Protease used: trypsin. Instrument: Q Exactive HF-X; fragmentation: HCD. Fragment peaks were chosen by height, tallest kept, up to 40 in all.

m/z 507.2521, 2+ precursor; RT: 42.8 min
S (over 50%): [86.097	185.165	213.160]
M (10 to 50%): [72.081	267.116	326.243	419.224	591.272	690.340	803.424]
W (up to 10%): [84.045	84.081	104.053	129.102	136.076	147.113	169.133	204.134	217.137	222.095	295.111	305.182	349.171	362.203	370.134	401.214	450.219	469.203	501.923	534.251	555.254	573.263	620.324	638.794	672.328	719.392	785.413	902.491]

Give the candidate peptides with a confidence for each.
MYVGLTSDK (99%)

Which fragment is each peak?
86.097	immonium L/I
72.081	immonium V
267.116	a(2)
129.102	y(1)-H2O
104.053	immonium M
147.113	y(1)
136.076	immonium Y
295.111	b(2)
84.081	immonium K-NH3
719.392	y(7)
620.324	y(6)
450.219	y(4)
349.171	y(3)

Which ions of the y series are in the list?
y1, y3, y4, y6 and y7.